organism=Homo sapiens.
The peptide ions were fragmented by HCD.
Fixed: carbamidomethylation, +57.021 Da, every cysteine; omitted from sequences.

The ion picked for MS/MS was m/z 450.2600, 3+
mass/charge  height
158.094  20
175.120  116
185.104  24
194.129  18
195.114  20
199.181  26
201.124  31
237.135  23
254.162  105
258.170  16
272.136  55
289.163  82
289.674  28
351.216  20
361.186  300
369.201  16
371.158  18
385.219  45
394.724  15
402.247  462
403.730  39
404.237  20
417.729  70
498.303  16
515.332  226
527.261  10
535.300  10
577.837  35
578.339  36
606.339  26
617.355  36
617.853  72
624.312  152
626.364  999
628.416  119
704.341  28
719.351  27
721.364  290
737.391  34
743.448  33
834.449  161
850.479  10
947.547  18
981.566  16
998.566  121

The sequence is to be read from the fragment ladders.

A neutral mass of 1347.758 Da follows from the precursor at m/z 450.2600 with charge 3+.

y series, read from the C-terminus, starting from water plus a proton (19.018):
y1 175.120: +156.102 = R
y2 289.163: +114.043 = N
y3 402.247: +113.084 = L/I
y4 515.332: +113.085 = L/I
y5 628.416: +113.084 = L/I
y6 743.448: +115.032 = D
y(n) 998.566: +255.118 = a stretch that the mass alone does not identify
Mass difference, last y ion to MH+: 350.20 = a stretch that the mass alone does not identify

b ladder, read from the N-terminal end, beginning with a proton (1.007):
b2 195.114: +194.107 = tentatively P + P
b3 351.216: +156.102 = R
b5 535.300: +184.084 = a gap, perhaps P + S
b6 606.339: +71.039 = A
b7 721.364: +115.025 = D
b8 834.449: +113.085 = L/I

From these steps alone: [194.107]R[184.084]ADLLLNR. Mass does not tell L from I, so L stands for either.

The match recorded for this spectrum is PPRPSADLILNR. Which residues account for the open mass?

194.107 Da is PP, whose residues add up to 194.106.
184.084 Da is PS, whose residues add up to 184.085.
The peptide's calculated mass is 1347.762 Da.

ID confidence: 0.90
Ion assignments: y1-NH3 158.094 | y1 175.120 | b2 195.114 | int(PR) 254.162 | y4^2 258.170 | y2-NH3 272.136 | y2 289.163 | b3 351.216 | b7^2 361.186 | int(PSAD) 371.158 | y3-NH3 385.219 | y3 402.247 | b8^2 417.729 | y4-NH3 498.303 | y4 515.332 | b5 535.300 | y10^2 577.837 | a6 578.339 | b6 606.339 | y11-H2O^2 617.355 | y11-NH3^2 617.853 | int(PRPSAD) 624.312 | y11^2 626.364 | y5 628.416 | b7-NH3 704.341 | b7 721.364 | y6 743.448 | b8 834.449 | y9 998.566